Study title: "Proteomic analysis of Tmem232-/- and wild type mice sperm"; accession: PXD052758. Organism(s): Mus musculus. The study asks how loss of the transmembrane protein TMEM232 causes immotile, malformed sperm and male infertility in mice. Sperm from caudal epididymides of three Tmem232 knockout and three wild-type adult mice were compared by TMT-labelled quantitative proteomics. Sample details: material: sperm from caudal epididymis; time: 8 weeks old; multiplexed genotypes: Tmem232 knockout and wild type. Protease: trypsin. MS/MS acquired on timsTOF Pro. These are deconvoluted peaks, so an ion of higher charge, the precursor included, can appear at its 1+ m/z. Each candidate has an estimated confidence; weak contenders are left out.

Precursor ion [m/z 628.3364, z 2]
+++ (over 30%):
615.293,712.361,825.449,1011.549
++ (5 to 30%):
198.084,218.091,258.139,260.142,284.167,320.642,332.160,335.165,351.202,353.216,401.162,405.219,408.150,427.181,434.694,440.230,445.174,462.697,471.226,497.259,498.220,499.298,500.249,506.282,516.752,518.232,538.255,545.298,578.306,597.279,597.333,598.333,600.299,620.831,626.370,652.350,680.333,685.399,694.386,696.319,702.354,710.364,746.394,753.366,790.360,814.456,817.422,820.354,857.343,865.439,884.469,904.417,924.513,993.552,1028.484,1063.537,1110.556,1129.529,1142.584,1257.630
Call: IMSVLDEAIHK, 99%
Chemical formula: C55H94N14O17S
Monoisotopic mass: 1254.6642 Da
Precursor error: -4.7 ppm
Bond coverage: 7 of 10
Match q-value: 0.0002
Precursor neutral mass: 1254.658 Da
Order taken from the database: E7-I9, H10-K11
Assignments:
| m/z | ion |
|---|---|
| 284.167 | y2 |
| 597.333 | y5 |
| 712.361 | y6 |
| 825.449 | y7 |
| 924.513 | y8 |
| 1011.549 | y9 |
| 506.282 | y9++ |
| 1142.584 | y10 |
| 332.160 | b3 |
| 993.552 | y9-H2O |